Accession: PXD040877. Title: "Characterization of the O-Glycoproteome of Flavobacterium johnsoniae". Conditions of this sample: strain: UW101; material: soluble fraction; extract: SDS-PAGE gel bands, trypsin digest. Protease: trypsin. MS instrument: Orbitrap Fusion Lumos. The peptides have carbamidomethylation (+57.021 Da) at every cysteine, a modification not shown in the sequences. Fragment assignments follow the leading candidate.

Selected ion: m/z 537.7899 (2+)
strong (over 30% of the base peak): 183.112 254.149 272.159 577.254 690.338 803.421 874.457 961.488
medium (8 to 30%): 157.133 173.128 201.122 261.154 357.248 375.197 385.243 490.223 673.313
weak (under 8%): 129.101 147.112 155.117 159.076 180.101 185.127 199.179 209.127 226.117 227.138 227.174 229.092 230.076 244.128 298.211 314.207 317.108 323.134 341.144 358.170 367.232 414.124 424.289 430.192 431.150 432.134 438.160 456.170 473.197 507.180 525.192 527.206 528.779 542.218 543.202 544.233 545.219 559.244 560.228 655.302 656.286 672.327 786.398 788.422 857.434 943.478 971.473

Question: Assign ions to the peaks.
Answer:
y1 +K: 147.112
y2 +N: 261.154
y3 +N: 375.197
y4 +D: 490.223
y5 +S: 577.254
y6 +I: 690.338
y7 +I: 803.421
y8 +A: 874.457
y9 +S: 961.488
b2 +IS: 201.122
b3 +A: 272.159
b4 +I: 385.243
y1-H2O: 129.101
y2-NH3: 244.128
y3-NH3: 358.170
y4-NH3: 473.197
y5-H2O: 559.244
y5-NH3: 560.228
y6-H2O: 672.327
y6-NH3: 673.313
y7-NH3: 786.398
y8-NH3: 857.434
y9-H2O: 943.478
b2-H2O: 183.112
b3-H2O: 254.149
b4-H2O: 367.232
a2: 173.128
a4: 357.248
AI-CO internal: 157.133
SA internal: 159.076
AI internal: 185.127
II-CO internal: 199.179
II internal: 227.174
NN internal: 229.092
DN internal: 230.076
AII internal: 298.211
IIS internal: 314.207
SDN internal: 317.108
ISDN internal: 430.192
SDNN internal: 431.150

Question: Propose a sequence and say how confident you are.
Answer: {"ISAIISDNNK": "99%"}

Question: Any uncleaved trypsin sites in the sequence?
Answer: No missed cleavages.